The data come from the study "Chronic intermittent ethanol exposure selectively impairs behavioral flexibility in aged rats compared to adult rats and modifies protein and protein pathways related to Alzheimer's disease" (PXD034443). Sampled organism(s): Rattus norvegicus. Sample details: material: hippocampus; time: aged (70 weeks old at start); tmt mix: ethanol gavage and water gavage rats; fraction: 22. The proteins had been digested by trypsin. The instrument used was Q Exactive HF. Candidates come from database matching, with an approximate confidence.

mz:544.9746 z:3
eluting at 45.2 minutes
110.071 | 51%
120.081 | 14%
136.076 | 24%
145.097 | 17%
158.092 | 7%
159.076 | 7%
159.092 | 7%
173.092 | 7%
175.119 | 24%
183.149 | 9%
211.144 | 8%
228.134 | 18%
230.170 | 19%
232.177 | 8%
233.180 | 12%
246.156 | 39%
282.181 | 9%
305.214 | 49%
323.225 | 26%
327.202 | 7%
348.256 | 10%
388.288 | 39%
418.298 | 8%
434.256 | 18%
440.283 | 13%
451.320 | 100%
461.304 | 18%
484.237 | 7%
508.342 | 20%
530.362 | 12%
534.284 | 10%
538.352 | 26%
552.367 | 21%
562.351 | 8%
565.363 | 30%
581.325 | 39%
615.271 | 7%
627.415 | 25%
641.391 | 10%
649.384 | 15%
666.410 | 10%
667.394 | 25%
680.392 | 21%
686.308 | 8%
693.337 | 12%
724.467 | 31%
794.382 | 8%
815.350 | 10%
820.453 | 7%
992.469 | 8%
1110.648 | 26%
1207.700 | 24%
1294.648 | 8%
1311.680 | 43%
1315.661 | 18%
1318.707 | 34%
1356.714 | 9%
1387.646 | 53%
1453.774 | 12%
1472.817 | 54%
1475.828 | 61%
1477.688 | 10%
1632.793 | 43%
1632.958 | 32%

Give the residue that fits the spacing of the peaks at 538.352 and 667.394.
Peak-to-peak difference 129.042; matches glutamate (E), residue mass 129.043.

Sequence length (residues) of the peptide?
The peptide has 9 residues.

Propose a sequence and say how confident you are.
[TMTpro]-EFVGTQESK[TMTpro]
Chance of being right: 99%

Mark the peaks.
120.081,immonium F
305.214,whole tag
434.256,b1
451.320,y1
538.352,y2
581.325,b2
649.384,y3-H2O
667.394,y3
680.392,b3
820.453,b5-H2O

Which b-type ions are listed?
b1, b2 and b3.

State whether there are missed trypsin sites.
Count: 0.

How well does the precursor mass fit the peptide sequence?
Expected m/z 544.9745; deviation +0.2 ppm.

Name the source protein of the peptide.
EMAP like 6 (Eml6, A0ABK0LRF1), residues 1269 to 1277; it is shared, with other genes numbering 1.